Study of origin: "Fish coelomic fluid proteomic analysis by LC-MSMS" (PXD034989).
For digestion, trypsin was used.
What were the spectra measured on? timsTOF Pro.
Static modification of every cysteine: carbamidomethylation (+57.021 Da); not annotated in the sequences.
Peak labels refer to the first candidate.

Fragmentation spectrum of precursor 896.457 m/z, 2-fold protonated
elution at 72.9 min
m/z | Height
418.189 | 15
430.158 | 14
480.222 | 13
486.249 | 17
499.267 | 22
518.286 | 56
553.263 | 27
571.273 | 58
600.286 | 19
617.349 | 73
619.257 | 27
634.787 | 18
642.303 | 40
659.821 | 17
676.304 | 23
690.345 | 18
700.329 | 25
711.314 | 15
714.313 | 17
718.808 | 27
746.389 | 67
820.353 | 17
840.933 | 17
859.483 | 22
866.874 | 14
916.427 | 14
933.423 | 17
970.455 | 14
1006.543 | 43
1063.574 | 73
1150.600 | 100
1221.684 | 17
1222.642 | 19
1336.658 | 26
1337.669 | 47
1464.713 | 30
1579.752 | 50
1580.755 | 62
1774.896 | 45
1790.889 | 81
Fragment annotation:
  518.286 y4
  617.349 y5
  746.389 y6
  859.483 y7
  1006.543 y8
  1063.574 y9
  1150.600 y10
  1336.658 y12
  1464.713 y13
  1579.752 y14
  571.273 b5
  642.303 b6
  933.423 b9
  659.821 y12-H2O²⁺
  553.263 b5-H2O
  430.158 DQDA internal
  1580.755 y14 13C
Likeliest peptide: VIDQDASGFIEVEELK
ID confidence: 50%
Lower-ranked matches: VLDQDASGFLEVEELK 50%
Leucine and isoleucine cannot be told apart here.